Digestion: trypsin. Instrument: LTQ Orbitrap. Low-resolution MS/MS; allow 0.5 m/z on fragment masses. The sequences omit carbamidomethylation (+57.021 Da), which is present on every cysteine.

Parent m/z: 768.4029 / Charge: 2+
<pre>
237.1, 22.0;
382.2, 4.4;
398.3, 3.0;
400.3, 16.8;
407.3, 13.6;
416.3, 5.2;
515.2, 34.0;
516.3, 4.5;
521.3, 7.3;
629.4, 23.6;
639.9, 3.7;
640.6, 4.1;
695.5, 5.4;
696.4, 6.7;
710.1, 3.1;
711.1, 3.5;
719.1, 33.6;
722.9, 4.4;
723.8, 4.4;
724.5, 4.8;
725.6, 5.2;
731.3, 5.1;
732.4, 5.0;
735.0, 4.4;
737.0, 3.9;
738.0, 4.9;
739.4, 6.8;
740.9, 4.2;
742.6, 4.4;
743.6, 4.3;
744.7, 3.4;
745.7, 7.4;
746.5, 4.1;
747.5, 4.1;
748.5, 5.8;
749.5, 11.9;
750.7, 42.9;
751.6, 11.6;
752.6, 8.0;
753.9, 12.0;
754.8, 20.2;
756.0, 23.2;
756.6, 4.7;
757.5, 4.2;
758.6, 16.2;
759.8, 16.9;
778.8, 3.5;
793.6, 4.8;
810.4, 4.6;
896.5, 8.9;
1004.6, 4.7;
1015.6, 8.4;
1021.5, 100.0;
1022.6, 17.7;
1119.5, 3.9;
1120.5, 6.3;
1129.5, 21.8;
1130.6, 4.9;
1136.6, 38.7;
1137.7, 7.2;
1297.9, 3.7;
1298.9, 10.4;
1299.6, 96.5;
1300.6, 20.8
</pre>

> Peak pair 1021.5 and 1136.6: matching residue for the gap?
A difference of 115.1 is observed; it matches aspartate (D), residue mass 115.0.

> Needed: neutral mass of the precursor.
A neutral mass of 1534.791 Da follows from (m/z − 1.00728) × 2.

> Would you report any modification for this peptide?
The answer is yes: a heavy SILAC label on K13.

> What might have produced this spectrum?
VHYDPNGILNPYK(+6)
Est. probability: 0.99

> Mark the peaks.
1021.5 → y9
1136.6 → y10
1299.6 → y11
719.1 → y12++
237.1 → b2
400.3 → b3
515.2 → b4
896.5 → b8
793.6 → y7-NH3
1004.6 → y9-NH3
1119.5 → y10-NH3
382.2 → b3-H2O
516.3 → b4 isotope
1022.6 → y9 isotope
1137.7 → y10 isotope
1300.6 → y11 isotope

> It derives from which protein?
D-2-hydroxyglutarate--pyruvate transhydrogenase DLD2 (DLD2, P46681), residues 516 to 528.

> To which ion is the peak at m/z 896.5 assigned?
The ion at m/z 896.5 is b8, corresponding to the first 8 residues (VHYDPNGI), charge 1+.

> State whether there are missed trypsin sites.
None present.

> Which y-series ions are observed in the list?
y9, y10, y11 and y12.